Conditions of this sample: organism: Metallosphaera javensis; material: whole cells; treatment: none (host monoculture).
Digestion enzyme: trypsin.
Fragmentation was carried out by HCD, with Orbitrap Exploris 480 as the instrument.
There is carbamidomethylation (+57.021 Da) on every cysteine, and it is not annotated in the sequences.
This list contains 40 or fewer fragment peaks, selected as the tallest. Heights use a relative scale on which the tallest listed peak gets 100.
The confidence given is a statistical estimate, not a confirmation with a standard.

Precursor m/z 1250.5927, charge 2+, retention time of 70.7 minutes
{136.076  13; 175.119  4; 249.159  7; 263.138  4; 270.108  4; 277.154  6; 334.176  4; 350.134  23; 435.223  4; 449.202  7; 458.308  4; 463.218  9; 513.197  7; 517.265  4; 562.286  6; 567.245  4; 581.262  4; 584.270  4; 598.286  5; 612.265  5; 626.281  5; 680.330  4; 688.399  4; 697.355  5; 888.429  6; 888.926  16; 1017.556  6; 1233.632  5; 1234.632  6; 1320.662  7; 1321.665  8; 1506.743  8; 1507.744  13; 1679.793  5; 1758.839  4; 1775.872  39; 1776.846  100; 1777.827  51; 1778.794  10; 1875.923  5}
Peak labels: 136.076 immonium Y | 175.119 y1 | 249.159 a2 | 270.108 internal PGD | 277.154 b2 | 334.176 b3 | 350.134 internal YGE | 435.223 a4 | 449.202 internal GEYV | 458.308 y4 | 463.218 b4 | 513.197 internal YGEY | 598.286 a5 | 626.281 b5 | 688.399 y6 | 888.429 y16(2+) | 1017.556 y9 | 1233.632 y11 | 1234.632 y11+i | 1320.662 y12 | 1321.665 y12+i | 1506.743 y13 | 1507.744 y13+i
Proposed peptides:
1) LYGEYVPGDWSSESLETEAIVR | very high, 99%
Chemical formula: C112H166N26O39
Theoretical neutral mass: 2499.1805 Da
Explained intensity: 38%
Bonds covered: 12 of 21
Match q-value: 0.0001
Observed mass: 2499.171 Da
Residues the ladder does not order: L1-Y2, P7-D9, S12-E13, S14-E16, T17-E18, A19-V21